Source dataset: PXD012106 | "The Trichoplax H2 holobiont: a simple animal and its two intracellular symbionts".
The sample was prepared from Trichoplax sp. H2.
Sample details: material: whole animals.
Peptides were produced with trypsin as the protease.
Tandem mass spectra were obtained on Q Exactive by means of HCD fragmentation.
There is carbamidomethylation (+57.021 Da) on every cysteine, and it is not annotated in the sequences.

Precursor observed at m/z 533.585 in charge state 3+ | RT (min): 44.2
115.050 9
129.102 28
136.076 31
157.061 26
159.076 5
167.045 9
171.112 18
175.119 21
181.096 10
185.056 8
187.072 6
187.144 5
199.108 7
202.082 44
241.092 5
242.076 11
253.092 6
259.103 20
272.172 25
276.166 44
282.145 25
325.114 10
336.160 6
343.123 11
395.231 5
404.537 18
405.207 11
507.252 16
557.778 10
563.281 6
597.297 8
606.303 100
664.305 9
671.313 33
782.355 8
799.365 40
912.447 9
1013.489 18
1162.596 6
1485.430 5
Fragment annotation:
- 175.12: y1 +R
- 276.17: y2 +T
- 405.21: y3 +E
- 671.31: y5 +HE
- 336.16: y5 2+
- 799.37: y6 +Q
- 912.45: y7 +I
- 1013.49: y8 +T
- 507.25: y8 2+
- 557.78: y9 2+ +T
- 606.30: y10 2+ +P
- 202.08: b2 +SN
- 259.10: b3 +G
- 597.30: y10-H2O 2+
- 185.06: b2-NH3
- 241.09: b3-H2O
- 242.08: b3-NH3
- 159.08: int GE-CO
- 171.11: int PT-CO
- 181.10: int PT-H2O
- 187.07: int GE
- 199.11: int PT
Top candidate: SNGEPTTIQHEETR
Probability: 99%
Elemental formula: C64H103N21O27
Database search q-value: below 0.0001
Protein match: calcium/calmodulin-dependent protein kinase (TRIADDRAFT_50756, B3S632)
Protein positions: 431-444